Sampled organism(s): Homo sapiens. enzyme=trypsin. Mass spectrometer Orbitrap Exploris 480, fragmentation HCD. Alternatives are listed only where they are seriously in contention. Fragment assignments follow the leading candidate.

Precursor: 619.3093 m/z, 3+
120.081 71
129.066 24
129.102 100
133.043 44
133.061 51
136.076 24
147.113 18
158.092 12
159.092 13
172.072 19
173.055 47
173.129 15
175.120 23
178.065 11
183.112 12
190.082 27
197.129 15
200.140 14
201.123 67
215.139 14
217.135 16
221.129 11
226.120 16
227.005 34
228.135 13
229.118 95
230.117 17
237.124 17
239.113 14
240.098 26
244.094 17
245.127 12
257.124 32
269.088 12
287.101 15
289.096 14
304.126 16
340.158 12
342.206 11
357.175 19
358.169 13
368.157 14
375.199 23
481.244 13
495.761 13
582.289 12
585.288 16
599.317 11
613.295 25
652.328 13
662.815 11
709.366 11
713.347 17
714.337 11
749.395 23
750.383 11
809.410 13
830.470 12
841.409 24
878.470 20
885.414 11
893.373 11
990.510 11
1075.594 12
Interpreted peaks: 133.06: y1, 190.08: y2, 304.13: y3, 229.12: b2, 342.21: b3, 585.29: b5, 713.35: b6, 841.41: b7, 172.07: y2-18, 173.06: y2-17, 287.10: y3-17, 885.41: y8-17, 201.12: a2, 357.18: int. IDQ
Best candidate: VEIDQQQLTQQQLNGN
Estimated confidence: high
Next best: -
Monoisotopic mass: 1854.9072 Da
Share of listed intensity explained: 31%
Backbone bonds with an ion: 8 of 15
Source protein: PHD finger protein 6 (PHF6, Q8IWS0)
Neutral mass: 1854.906 Da